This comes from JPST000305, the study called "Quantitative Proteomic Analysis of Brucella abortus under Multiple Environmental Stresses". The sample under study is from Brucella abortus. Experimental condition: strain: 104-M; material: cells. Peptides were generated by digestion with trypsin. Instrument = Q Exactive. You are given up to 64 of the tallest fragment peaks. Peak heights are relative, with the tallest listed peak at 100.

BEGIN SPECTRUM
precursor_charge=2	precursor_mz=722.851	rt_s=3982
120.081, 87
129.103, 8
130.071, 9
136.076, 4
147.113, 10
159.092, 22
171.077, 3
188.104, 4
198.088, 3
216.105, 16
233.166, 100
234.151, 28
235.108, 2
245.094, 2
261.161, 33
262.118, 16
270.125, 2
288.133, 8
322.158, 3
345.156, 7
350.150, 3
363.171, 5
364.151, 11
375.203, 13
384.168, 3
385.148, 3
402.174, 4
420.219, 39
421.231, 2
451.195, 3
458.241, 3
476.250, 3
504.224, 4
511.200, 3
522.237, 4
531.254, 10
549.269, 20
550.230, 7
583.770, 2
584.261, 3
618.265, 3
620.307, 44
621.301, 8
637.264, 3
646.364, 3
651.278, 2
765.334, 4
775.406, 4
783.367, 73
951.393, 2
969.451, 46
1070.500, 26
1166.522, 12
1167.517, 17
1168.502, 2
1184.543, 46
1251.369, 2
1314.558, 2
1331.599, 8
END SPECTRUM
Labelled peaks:
  120.081 imm(F)
  129.103 y1-18
  136.076 imm(Y)
  147.113 y1
  159.092 imm(W)
  233.166 a2
  235.108 int YA
  261.161 b2
  262.118 int FN
  270.125 int TW-18
  288.133 int TW
  322.158 int WY-28
  350.150 int WY
  364.151 int YAE
  375.203 b3
  420.219 y3
  458.241 b4-18
  476.250 b4
  522.237 int TWYA
  531.254 y4-18
  549.269 y4
  550.230 int WYAE
  583.770 y9-18(2+)
  584.261 y9-17(2+)
  620.307 y5
  783.367 y6
  969.451 y7
  1070.500 y8
  1166.522 y9-18
  1167.517 y9-17
  1184.543 y9
  1331.599 y10
Sequence: LFNTWYAEWSK - 0.99
PTMs: none
Molecular formula: C71H93N15O18
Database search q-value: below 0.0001
From protein: Dihydrodipicolinate synthase family protein (BruAb2_0940, F8WJU9)
Precursor neutral mass: 1443.687 Da
Order taken from the database: W9-S10